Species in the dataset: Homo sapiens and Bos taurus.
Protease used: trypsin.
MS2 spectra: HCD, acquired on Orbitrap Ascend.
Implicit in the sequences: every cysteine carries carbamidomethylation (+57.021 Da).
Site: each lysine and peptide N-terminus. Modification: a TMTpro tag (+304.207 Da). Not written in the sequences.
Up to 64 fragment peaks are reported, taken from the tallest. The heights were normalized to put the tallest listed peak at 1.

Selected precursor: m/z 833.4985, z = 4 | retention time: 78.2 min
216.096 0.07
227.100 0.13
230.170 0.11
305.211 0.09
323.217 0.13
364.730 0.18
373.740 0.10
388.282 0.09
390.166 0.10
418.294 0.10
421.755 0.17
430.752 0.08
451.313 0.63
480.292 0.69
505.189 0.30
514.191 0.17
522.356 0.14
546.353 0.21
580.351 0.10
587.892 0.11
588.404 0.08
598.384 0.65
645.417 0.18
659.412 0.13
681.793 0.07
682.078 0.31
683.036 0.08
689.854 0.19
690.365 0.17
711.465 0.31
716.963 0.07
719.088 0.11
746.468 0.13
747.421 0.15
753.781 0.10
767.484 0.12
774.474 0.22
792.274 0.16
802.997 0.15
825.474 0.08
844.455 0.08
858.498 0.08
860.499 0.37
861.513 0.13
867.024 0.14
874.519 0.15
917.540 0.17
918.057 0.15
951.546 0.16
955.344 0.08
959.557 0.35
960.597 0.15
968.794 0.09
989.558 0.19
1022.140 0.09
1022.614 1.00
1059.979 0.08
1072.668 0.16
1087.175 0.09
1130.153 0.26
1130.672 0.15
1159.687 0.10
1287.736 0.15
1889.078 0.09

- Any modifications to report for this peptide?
  No, none to report.

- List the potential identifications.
  LQVTNVLSQPLTQATVKLEHAK (secure, 99%)

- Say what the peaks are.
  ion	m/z
intact tag	305.211
b1	418.294
y1	451.313
y2	522.356
b2	546.353
b3	645.417
y3	659.412
y13^3+	682.078
y7^2+	716.963
b4	746.468
y15^3+	753.781
y8^2+	767.484
y9^2+	802.997
y10-NH3^2+	858.498
b5	860.499
y10^2+	867.024
y11^2+	917.540
b6	959.557
y13^2+	1022.614
b7	1072.668
y15^2+	1130.153
b8	1159.687
b9	1287.736

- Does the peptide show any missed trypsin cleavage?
  Yes; the enzyme missed 1, after K17.

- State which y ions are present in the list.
  y1, y2, y3, y7, y8, y9, y10, y11, y13 and y15.

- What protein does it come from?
  Dolichyl-diphosphooligosaccharide--protein glycosyltransferase subunit 2 (RPN2, P04844, Homo sapiens), residues 290 to 311; the same sequence is also encoded elsewhere (other genes: 1).